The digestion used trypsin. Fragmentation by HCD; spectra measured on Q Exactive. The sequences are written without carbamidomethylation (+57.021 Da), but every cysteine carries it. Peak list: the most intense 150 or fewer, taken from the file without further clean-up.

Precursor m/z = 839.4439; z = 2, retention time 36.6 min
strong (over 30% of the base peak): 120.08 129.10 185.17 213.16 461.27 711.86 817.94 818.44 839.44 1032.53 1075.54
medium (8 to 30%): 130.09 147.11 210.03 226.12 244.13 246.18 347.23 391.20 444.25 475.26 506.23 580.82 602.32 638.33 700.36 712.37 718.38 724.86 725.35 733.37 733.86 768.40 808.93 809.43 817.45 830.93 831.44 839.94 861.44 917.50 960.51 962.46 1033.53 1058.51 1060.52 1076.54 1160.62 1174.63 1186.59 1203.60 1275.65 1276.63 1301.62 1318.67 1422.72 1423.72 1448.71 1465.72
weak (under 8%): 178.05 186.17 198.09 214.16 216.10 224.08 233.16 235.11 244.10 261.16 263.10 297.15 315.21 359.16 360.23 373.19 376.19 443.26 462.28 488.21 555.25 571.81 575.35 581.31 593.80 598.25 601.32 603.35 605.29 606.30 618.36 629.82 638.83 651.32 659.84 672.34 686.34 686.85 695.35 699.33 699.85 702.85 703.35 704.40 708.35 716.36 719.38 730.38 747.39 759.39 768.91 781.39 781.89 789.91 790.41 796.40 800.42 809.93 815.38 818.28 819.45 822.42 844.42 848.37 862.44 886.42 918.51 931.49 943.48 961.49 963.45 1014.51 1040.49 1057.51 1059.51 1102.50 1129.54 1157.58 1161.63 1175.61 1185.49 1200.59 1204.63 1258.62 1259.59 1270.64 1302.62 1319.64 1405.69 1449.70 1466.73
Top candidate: VLFDKDVNER[Deamidated]NTVK
Estimated probability: 0.90
Modified residues: citrullination on R10
Formula: C73H120N20O25
Monoisotopic mass: 1676.8733 Da
Precursor error: -0.1 ppm
Share of listed intensity explained: 61%
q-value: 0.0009
Protein's organism: Homo sapiens
Precursor neutral mass: 1676.873 Da
Order not fixed by the main ion series: none
Marked peaks: 147.11 = y1+, 246.18 = y2+, 347.23 = y3+, 461.27 = y4+, 618.36 = y5+, 747.39 = y6+, 861.44 = y7+, 960.51 = y8+, 1075.54 = y9+, 602.32 = y10++, 1318.67 = y11+, 659.84 = y11++, 1465.72 = y12+, 733.37 = y12++, 789.91 = y13++, 213.16 = b2+, 360.23 = b3+, 475.26 = b4+, 603.35 = b5+, 718.38 = b6+, 817.45 = b7+, 931.49 = b8+, 1060.52 = b9+, 129.10 = y1-H2O+, 130.09 = y1-NH3+, 443.26 = y4-H2O+, 444.25 = y4-NH3+, 601.32 = y5-NH3+, 730.38 = y6-NH3+, 844.42 = y7-NH3+, 943.48 = y8-NH3+, 1057.51 = y9-H2O+, 1058.51 = y9-NH3+, 1186.59 = y10-NH3+, 593.80 = y10-NH3++, 1301.62 = y11-NH3+, 651.32 = y11-NH3++, 1448.71 = y12-NH3+, 724.86 = y12-NH3++, 781.39 = y13-NH3++, 700.36 = b6-H2O+, 800.42 = b7-NH3+, 1200.59 = b10-NH3+, 708.35 = b12-NH3++, 185.17 = a2+, 1032.53 = a9+, 830.93 = precursor-NH3++, 839.44 = precursor++, 198.09 = NT-H2O internal, 216.10 = NT internal, 233.16 = LF-CO internal, 235.11 = FD-CO internal, 244.13 = DK internal, 261.16 = LF internal, 263.10 = FD internal, 359.16 = DKD internal, 376.19 = LFD internal, 391.20 = FDK internal, 506.23 = FDKD internal, 120.08 = imm F, 186.17 = a2+ isotope, 214.16 = b2+ isotope, 462.28 = y4+ isotope, 719.38 = b6+ isotope, 725.35 = y12-NH3++ isotope, 781.89 = y13-NH3++ isotope, 790.41 = y13++ isotope, 831.44 = precursor-NH3++ isotope, 839.94 = precursor++ isotope, 1033.53 = a9+ isotope, 1059.51 = y9-NH3+ isotope, 1076.54 = y9+ isotope, 1302.62 = y11-NH3+ isotope, 1466.73 = y12+ isotope